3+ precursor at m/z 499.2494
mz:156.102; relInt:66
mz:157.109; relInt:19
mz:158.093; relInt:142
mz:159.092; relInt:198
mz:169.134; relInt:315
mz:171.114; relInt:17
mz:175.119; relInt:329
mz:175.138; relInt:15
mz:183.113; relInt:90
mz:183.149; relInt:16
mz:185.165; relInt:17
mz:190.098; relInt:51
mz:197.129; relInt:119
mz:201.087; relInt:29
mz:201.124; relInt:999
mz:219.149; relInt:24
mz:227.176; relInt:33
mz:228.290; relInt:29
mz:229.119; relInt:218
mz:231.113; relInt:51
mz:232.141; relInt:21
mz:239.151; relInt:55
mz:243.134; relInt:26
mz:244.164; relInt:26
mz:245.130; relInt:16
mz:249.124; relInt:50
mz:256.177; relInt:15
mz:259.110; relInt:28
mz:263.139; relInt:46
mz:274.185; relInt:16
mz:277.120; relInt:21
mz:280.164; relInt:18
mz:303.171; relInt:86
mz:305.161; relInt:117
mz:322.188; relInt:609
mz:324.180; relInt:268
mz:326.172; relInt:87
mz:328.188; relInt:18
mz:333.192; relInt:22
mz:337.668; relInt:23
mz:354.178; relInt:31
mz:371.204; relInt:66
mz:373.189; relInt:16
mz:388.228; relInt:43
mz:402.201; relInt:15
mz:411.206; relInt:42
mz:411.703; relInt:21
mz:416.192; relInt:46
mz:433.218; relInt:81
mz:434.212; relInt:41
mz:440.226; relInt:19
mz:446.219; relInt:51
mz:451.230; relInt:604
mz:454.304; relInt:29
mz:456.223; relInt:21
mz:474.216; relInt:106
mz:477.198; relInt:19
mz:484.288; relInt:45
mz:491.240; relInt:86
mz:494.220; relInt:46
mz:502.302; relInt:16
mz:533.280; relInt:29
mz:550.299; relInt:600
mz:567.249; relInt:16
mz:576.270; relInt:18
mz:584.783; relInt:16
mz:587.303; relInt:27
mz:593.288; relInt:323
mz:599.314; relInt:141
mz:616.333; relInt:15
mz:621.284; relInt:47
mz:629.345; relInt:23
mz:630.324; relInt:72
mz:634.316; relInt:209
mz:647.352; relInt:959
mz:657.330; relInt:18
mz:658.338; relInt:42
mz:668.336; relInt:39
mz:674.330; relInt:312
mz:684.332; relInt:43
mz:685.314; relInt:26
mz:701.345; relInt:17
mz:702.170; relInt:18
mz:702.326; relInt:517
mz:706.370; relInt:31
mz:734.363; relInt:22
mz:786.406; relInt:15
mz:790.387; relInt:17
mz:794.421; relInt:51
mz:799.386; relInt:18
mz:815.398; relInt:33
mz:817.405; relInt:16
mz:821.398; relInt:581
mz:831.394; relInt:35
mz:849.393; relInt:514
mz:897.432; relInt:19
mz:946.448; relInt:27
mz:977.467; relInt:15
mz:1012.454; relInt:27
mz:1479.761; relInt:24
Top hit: DIVRDCFPVEFR
Probability: 0.99
Modifications: none | Chemical formula: C67H102N18O19S | Calculated monoisotopic mass: 1494.7289 Da | Error: -1.7 ppm | Backbone bonds with an ion: 10 of 11 | Order taken from the database: D1-I2
Peak annotations: 201.12 -> a2 | 647.35 -> y5 | 322.19 -> y2 | 451.23 -> y3 | 550.30 -> y4 | 821.40 -> a7 | 702.33 -> b6 | 849.39 -> b7 | 175.12 -> y1 | 169.13 -> int(PV-28) | 674.33 -> a6 | 324.18 -> y5(2+) | 229.12 -> b2 | 634.32 -> y10(2+) | 158.09 -> y1-17 | 599.31 -> b5 | 197.13 -> int(PV) | 305.16 -> y2-17 | 474.22 -> int(VRDC) | 326.17 -> int(PVE) | 433.22 -> y3-18 | 630.32 -> y5-17 | 371.20 -> int(VRD) | 794.42 -> y6 | 249.12 -> int(EF-28) | 416.19 -> b7-18(2+) | 484.29 -> b4 | 259.11 -> int(EF-18) | 1012.45 -> y8 | 946.45 -> b8 | 629.35 -> y5-18 | 277.12 -> int(EF) | 897.43 -> y7 | 157.11 -> y1-18 | 328.19 -> b3 | 576.27 -> y9-17(2+) | 245.13 -> int(FP) | 584.78 -> y9(2+) | 256.18 -> int(VR)

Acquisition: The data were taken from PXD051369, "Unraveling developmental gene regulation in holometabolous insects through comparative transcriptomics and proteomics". In terms of species, the sample is from Bombyx mori. Experimental condition: material: whole animal; time: egg, freshly laid (white); stage: egg. Protease used: trypsin. The fragmentation method was HCD, and the measurements were made on Orbitrap Exploris 480.